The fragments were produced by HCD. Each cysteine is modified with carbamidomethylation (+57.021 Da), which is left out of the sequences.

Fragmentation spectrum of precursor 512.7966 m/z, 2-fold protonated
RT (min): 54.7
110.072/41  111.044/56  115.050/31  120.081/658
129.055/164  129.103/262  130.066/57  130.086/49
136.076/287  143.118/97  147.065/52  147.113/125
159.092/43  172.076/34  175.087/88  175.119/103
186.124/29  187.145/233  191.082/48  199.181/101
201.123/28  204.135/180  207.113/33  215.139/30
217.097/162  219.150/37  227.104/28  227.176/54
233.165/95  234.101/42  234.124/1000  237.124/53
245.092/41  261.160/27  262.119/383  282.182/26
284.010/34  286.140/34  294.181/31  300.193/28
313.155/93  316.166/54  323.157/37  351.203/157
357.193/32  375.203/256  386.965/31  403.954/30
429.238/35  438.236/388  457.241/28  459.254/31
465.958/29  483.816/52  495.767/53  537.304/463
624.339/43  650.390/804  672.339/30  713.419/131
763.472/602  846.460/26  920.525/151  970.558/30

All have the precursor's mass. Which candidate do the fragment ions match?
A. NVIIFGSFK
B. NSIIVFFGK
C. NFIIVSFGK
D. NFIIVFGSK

The peptide is NFIIVSFGK (C). Matched b and y fragment ions: 3 for A, 3 for B, 9 for C and 7 for D.

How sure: very strong
Peak assignments: imm(F) 120.08, y1-H2O 129.10, y1-NH3 130.09, y1 147.11, y2-H2O 186.12, II-CO internal 199.18, y2 204.14, II internal 227.18, FI-CO internal 233.17, a2 234.12, b2-NH3 245.09, FI internal 261.16, b2 262.12, IVS-H2O internal 282.18, IVS internal 300.19, y3 351.20, b3-H2O 357.19, b3 375.20, y4 438.24, y5 537.30, y6 650.39, y7 763.47